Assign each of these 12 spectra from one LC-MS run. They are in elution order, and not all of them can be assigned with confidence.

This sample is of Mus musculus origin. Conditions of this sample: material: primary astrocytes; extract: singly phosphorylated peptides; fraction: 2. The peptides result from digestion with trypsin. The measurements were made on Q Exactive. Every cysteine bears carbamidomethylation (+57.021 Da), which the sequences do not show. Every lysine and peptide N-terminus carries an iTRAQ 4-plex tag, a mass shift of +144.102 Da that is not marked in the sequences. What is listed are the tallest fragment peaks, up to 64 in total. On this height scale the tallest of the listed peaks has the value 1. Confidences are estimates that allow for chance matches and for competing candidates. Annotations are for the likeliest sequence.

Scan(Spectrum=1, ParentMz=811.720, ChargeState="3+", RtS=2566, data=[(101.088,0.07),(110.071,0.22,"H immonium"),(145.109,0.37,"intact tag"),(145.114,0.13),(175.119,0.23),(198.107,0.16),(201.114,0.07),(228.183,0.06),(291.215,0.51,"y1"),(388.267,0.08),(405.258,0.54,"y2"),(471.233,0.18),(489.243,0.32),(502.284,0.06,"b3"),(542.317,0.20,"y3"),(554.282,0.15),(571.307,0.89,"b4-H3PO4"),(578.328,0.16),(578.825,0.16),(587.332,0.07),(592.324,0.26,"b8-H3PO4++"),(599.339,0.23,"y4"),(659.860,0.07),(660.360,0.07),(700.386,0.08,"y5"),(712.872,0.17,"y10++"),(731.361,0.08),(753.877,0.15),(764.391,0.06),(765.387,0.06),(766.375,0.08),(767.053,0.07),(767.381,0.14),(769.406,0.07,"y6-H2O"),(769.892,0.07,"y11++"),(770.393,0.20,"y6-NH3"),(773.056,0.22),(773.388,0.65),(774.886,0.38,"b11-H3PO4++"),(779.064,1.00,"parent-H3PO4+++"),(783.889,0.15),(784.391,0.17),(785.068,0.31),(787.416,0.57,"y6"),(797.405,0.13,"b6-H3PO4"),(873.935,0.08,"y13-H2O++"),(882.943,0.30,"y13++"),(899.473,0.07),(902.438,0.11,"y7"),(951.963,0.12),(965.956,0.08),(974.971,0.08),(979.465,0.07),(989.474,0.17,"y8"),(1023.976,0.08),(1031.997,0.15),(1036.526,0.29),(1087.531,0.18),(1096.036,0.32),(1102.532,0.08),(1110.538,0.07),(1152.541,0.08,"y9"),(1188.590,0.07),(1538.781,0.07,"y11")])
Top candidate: RSNS(+79.97)PENKYSDSTGHNK
How sure: near certain
Mods: phosphorylation on S4
Formula: C89[13C]9H158N30[15N]3O37P
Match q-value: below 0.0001
Observed mass: 2432.138 Da

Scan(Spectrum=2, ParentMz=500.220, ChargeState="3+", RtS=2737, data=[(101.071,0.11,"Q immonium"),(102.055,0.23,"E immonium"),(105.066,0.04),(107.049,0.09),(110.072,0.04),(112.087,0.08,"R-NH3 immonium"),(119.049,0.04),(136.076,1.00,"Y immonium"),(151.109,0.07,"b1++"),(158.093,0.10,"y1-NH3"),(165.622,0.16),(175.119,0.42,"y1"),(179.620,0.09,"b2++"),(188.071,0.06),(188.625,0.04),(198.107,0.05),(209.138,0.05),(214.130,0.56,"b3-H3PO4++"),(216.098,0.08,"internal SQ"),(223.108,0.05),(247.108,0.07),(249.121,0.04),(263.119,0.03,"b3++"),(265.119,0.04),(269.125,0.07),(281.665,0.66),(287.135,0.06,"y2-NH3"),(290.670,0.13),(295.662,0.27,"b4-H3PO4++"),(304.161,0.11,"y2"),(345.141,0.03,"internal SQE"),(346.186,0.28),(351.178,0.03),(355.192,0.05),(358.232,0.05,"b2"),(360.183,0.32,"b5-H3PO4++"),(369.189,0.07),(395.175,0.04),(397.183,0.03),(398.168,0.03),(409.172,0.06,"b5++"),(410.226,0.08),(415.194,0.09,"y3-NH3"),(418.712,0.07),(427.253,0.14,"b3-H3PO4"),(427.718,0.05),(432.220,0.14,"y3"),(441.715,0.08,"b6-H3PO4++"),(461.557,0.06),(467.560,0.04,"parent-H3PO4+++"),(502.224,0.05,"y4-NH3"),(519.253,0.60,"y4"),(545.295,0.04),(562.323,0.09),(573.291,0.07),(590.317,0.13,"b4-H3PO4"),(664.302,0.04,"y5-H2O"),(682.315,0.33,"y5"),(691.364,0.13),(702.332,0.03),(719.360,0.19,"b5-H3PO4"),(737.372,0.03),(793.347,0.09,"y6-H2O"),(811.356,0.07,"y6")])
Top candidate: RGS(+79.97)YEYSQER
How sure: near certain
Mods: phosphorylation on S3
Formula: C57[13C]3H92N18[15N]O24P
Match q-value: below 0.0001
Observed mass: 1497.638 Da

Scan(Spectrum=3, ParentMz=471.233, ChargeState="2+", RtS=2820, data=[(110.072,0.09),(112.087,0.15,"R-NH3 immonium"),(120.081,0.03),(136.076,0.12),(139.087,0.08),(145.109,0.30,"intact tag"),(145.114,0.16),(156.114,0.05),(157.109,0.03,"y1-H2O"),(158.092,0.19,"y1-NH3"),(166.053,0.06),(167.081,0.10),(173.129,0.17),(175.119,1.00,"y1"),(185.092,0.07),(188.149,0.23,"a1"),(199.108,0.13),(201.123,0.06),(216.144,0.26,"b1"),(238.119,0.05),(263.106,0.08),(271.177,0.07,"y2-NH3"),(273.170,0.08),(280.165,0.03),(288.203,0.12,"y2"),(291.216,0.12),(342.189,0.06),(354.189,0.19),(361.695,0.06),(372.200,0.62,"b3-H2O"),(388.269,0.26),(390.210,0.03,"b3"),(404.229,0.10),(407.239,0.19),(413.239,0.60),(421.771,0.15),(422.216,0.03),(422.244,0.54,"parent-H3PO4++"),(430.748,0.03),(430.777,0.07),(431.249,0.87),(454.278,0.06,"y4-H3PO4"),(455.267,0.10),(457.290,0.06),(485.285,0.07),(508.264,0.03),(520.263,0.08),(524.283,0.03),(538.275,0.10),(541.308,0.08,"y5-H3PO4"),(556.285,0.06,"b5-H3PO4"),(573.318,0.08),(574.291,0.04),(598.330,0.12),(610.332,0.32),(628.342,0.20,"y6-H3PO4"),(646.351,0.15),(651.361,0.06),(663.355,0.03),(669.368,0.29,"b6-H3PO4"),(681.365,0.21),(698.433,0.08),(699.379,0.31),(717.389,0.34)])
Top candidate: ASSPS(+79.97)LR
How sure: likely
Could also be: ASS(+79.97)PSLR [long shot]
Observed mass: 940.451 Da

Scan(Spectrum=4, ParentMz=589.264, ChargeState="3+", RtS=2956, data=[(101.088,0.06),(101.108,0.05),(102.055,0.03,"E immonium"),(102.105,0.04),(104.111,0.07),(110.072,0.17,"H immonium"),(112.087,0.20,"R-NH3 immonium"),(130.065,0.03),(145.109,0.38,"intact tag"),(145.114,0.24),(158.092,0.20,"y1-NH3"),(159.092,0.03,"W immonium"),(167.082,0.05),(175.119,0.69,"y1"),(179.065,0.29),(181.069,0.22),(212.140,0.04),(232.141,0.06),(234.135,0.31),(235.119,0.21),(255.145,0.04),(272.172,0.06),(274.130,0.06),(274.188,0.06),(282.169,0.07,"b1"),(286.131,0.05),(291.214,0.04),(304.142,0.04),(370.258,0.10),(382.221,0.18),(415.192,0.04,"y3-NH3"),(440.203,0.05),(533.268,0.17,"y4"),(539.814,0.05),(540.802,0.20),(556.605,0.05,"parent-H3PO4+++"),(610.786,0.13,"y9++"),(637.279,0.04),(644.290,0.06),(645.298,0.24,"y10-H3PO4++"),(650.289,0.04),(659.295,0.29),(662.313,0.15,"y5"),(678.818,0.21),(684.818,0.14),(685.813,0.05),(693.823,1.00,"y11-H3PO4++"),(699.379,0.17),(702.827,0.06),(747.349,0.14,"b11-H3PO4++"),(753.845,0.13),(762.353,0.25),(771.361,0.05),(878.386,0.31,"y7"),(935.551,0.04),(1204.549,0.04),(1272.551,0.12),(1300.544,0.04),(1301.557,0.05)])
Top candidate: HPS(+79.97)WRSEETQER
How sure: near certain
Mods: phosphorylation on S3
Formula: C68[13C]3H109N23[15N]O27P
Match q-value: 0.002
Observed mass: 1764.770 Da

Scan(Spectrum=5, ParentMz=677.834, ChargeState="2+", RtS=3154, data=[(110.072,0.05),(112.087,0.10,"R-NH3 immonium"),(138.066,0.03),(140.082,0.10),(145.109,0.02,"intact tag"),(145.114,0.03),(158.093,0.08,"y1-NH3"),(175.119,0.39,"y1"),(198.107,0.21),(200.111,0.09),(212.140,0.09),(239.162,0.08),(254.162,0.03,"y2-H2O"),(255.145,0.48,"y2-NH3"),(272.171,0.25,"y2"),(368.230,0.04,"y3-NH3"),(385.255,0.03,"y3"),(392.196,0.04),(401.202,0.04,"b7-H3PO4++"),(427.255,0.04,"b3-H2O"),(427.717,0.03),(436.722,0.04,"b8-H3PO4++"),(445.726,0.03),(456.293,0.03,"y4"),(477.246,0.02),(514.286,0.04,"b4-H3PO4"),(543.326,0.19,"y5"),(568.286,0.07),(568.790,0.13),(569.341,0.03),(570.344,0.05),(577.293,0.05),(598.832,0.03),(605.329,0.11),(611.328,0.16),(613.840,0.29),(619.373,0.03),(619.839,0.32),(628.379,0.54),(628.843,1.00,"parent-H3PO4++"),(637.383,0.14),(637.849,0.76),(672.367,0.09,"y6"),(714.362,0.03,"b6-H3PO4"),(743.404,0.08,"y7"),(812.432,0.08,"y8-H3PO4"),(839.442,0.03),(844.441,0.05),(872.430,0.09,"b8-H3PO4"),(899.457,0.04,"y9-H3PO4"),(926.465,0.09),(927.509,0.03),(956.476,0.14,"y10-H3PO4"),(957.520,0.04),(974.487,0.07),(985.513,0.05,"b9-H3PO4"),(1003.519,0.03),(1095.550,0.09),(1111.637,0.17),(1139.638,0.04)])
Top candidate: RGSS(+79.97)AESALPR
How sure: likely
Could also be: RGS(+79.97)SAESALPR [long shot]
Observed mass: 1353.653 Da

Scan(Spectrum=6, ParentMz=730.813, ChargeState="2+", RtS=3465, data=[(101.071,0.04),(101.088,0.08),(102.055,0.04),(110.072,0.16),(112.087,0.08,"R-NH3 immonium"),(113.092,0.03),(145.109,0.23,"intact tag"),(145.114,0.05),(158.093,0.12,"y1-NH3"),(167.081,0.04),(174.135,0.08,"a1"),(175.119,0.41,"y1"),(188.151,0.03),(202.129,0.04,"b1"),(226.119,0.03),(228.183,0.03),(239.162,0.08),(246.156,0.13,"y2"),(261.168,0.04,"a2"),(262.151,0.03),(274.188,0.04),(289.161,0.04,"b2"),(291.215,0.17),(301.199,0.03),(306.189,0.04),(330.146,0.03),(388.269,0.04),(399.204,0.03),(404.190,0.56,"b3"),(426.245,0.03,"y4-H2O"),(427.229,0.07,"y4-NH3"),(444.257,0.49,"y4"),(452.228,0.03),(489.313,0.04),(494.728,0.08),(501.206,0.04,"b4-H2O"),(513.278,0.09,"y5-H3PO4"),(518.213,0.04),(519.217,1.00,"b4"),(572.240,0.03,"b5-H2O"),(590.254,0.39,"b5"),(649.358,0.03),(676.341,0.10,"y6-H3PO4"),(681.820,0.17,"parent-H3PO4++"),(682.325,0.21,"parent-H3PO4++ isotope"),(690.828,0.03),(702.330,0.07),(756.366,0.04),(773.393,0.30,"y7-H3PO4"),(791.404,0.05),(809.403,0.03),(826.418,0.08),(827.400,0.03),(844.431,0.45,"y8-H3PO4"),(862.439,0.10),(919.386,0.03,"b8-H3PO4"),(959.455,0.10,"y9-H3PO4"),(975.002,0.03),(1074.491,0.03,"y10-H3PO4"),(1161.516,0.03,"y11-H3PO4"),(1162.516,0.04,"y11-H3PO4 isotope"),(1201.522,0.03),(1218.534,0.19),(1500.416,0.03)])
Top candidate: GSDDAPYS(+79.97)PTAR
How sure: near certain
Mods: phosphorylation on S8
Formula: C55[13C]3H90N16[15N]O25P
Observed mass: 1459.611 Da

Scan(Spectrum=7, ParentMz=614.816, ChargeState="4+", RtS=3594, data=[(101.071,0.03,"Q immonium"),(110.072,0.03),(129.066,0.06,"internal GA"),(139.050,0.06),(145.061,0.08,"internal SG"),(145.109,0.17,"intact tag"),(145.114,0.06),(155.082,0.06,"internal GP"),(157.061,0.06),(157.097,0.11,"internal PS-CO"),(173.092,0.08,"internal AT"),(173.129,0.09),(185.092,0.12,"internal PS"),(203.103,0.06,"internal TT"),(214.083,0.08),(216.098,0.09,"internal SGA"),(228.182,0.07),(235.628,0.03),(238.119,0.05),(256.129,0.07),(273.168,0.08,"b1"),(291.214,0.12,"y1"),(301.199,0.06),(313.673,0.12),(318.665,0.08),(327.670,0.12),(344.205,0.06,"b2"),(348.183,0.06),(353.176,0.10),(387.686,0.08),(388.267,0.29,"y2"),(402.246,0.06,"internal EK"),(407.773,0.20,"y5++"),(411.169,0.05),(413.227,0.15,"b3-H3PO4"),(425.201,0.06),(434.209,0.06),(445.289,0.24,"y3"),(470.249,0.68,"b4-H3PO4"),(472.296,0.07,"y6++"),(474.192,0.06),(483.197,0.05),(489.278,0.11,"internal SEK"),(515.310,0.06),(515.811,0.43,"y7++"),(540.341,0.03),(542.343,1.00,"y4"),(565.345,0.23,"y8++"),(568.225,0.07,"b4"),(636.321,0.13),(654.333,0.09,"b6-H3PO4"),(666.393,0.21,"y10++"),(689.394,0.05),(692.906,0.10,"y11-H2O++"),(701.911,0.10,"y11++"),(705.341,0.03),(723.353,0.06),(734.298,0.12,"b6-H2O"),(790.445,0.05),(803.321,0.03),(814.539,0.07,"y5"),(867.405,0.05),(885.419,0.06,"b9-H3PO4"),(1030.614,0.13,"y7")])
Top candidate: QAS(+79.97)GPSSSGAATTVSEKPGPK
How sure: near certain
Mods: phosphorylation on S3
Formula: C92[13C]9H171N27[15N]3O38P
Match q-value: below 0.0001
Observed mass: 2455.235 Da

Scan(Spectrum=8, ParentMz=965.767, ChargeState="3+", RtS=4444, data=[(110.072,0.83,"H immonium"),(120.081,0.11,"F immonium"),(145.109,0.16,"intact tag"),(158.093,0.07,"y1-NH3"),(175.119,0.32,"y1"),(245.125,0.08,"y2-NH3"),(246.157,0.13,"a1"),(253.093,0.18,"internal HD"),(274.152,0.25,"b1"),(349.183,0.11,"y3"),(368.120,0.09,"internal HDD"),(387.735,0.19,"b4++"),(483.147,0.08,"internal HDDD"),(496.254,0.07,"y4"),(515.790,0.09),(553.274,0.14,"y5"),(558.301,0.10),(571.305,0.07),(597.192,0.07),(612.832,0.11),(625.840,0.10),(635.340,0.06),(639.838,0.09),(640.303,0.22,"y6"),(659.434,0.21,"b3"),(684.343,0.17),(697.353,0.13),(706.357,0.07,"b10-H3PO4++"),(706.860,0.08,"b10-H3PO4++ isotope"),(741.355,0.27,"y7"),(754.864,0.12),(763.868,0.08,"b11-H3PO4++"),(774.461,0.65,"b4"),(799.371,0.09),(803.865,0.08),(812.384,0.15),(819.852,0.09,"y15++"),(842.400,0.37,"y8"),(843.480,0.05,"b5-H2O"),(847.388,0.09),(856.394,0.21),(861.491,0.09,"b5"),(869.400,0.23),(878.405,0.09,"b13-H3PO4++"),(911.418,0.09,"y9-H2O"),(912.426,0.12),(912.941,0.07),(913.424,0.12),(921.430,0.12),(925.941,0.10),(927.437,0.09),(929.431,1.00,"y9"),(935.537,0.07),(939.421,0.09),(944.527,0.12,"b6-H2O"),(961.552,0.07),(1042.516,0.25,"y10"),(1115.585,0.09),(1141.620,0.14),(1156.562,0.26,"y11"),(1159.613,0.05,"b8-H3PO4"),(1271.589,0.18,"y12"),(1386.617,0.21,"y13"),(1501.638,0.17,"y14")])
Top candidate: EIKDSTS(+79.97)QHDDDNISTTSGFSSR
How sure: toss-up
Could also be: EIKDST(+79.97)SQHDDDNISTTSGFSSR [toss-up]
Observed mass: 2894.279 Da

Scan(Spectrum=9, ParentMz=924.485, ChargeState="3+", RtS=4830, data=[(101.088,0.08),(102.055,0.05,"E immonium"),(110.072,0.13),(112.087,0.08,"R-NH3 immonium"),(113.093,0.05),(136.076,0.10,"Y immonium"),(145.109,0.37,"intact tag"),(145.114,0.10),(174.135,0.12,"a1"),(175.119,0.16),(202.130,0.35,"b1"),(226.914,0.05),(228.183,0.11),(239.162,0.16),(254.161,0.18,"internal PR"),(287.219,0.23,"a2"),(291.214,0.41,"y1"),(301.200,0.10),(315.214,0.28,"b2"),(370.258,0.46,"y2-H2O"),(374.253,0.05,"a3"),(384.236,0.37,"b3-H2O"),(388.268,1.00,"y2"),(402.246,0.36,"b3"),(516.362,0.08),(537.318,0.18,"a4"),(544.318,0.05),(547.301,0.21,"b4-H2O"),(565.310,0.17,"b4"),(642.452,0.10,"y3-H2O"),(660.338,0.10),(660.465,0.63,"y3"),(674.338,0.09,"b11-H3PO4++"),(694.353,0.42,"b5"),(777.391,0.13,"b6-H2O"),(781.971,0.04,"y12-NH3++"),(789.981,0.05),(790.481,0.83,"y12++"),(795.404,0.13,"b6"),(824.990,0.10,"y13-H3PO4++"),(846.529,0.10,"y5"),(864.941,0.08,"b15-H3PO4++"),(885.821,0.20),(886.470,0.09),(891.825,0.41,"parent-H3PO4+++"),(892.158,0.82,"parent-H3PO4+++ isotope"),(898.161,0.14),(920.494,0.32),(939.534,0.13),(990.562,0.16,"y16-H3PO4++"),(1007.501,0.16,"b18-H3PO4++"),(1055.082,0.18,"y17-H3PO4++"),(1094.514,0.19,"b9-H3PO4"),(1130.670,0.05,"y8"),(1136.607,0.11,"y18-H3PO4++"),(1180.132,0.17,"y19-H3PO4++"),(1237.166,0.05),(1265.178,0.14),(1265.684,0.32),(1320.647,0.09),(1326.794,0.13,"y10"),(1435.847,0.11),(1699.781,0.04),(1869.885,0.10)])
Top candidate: GLSYETTES(+79.97)PRPVGQVADKPK
How sure: near certain
Mods: phosphorylation on S9
Formula: C110[13C]9H196N30[15N]3O40P
Observed mass: 2770.433 Da

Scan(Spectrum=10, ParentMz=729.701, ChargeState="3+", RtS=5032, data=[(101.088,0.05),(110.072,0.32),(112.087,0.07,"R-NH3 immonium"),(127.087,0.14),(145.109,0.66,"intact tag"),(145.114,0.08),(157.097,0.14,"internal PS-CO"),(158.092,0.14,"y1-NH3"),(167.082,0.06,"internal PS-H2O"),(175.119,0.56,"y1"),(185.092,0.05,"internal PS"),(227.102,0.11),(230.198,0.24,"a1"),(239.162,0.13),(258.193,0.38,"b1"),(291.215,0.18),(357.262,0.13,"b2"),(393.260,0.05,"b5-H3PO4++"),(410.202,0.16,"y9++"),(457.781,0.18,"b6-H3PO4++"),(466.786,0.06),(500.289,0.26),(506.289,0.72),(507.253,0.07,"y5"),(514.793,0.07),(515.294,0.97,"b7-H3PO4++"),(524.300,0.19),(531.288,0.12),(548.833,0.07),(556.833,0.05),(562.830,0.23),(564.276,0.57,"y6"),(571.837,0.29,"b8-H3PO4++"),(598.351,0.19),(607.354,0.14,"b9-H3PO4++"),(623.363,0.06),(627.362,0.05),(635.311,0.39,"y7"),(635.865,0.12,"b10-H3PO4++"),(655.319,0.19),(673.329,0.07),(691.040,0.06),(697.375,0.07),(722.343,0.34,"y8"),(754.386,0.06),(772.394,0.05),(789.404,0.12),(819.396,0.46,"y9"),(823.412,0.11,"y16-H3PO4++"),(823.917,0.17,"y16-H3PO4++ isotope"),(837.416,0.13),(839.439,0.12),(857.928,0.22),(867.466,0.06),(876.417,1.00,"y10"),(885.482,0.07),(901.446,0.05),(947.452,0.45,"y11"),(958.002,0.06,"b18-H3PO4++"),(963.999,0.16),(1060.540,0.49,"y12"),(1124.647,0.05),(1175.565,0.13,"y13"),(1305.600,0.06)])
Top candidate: LVSS(+79.97)KEDLAGPSAGSSSAR
How sure: toss-up
Could also be: LVS(+79.97)SKEDLAGPSAGSSSAR [toss-up]
Observed mass: 2186.081 Da

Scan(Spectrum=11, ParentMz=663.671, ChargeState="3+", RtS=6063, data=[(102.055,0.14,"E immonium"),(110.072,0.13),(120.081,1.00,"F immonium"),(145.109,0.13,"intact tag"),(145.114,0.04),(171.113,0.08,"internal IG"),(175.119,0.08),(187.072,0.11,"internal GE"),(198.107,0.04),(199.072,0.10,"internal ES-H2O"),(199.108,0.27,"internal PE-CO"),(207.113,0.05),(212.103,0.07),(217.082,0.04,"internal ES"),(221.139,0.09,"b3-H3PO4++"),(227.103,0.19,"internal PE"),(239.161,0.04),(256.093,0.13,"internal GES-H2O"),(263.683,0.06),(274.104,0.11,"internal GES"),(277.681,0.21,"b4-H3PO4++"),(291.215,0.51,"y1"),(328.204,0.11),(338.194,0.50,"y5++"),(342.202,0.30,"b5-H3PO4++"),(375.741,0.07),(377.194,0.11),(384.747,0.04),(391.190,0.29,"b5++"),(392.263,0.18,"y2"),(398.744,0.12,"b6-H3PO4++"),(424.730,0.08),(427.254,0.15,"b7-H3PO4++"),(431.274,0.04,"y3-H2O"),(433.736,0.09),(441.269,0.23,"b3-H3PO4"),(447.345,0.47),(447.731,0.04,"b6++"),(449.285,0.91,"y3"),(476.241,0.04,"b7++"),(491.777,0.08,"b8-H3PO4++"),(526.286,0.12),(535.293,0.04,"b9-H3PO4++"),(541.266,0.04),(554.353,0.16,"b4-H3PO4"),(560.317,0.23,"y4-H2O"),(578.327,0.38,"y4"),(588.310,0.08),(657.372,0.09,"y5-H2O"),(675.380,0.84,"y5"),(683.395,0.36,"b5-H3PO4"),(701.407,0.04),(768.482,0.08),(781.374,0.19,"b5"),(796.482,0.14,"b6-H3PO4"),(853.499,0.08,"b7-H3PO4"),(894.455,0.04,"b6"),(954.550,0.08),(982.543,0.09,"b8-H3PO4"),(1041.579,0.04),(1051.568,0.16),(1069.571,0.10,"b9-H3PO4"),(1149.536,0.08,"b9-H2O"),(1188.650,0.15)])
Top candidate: RAS(+79.97)LEIGESFPEGTK
How sure: near certain
Mods: phosphorylation on S3
Formula: C78[13C]6H138N21[15N]2O30P
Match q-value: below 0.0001
Observed mass: 1987.991 Da

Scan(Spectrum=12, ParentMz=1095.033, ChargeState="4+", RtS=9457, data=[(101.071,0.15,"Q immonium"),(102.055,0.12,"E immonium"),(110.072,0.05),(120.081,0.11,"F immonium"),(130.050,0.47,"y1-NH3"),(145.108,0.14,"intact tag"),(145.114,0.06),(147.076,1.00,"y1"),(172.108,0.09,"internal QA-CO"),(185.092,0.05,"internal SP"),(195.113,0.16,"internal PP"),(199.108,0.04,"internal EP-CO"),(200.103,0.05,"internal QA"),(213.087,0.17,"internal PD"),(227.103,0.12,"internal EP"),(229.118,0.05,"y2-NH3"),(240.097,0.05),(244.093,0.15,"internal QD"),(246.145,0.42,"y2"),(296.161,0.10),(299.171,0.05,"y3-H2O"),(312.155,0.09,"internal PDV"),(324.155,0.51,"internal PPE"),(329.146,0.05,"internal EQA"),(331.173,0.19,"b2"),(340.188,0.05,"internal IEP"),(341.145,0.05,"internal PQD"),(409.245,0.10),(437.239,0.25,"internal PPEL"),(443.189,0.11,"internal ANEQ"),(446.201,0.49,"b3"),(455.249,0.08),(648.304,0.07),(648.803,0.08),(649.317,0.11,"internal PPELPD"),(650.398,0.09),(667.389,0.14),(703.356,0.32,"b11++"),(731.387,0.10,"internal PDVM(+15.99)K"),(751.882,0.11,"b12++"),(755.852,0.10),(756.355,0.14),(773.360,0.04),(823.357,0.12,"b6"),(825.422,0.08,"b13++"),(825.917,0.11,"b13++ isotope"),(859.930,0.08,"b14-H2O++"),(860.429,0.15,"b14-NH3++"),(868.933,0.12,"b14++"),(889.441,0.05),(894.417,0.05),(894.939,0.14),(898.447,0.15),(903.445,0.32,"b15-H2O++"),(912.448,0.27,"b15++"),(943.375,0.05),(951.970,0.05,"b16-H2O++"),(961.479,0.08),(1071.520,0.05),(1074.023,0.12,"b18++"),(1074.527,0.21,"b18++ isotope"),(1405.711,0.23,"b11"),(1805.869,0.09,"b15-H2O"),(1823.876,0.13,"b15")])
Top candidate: ADDTFEALRIEPFSSPPELPDVM(+15.99)KPQDSGGSANEQAVQ
How sure: very likely
Mods: oxidation on M23
Formula: C183[13C]6H294N48[15N]2O67S
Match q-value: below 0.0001
Observed mass: 4376.103 Da